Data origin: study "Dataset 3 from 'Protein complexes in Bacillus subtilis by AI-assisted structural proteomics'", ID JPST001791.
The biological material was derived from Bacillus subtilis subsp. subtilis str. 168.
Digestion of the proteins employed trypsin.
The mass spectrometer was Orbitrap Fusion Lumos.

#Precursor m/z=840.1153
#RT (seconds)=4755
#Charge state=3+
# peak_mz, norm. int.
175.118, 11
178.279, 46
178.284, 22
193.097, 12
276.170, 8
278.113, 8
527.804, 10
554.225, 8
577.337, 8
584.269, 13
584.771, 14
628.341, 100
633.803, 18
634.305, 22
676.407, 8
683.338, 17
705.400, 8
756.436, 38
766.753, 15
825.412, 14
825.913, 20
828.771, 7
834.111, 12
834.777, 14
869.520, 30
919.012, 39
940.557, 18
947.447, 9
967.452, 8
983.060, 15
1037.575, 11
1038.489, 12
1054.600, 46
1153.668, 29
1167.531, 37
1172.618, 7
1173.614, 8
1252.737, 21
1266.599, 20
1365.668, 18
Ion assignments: y1 +R (175.118); y5 (628.341); y6 +K (756.436); y7 +L (869.520); y8 +A (940.557); y9 +N (1054.600); y9²⁺ (527.804); y10 +V (1153.668); y10²⁺ (577.337); y11 +V (1252.737); y12²⁺ +V (676.407); y17²⁺ (919.012); y18²⁺ +K (983.060); y21³⁺ +GEF (766.753); b3 +GYG (278.113); b5 +EF (554.225); b9 (967.452); b10 +A (1038.489); b11 +E (1167.531); b11²⁺ (584.269); b12 +V (1266.599); b12²⁺ (633.803); b13 +V (1365.668); b13²⁺ (683.338); b16²⁺ +VNA (825.412); b22²⁺ (1172.618); y9-NH3 (1037.575); a2 (193.097); precursor-H2O³⁺ (834.111); FK internal (276.170); b11²⁺ 13C (584.771); b12²⁺ 13C (634.305); b16²⁺ 13C (825.913)
Candidate: GYGEFKGDLAEVVVNALKPIQDR
Reliability: 99%
Theoretical neutral mass: 2517.3227 Da; Intensity explained: 85%; Bonds covered: 15 of 22; From protein: Tryptophan--tRNA ligase (trpS, P21656); Position in protein: 265-287; Observed mass: 2517.324 Da; Order not fixed by the main ion series: G1-Y2, E4-F5, G7-L9, P19-D22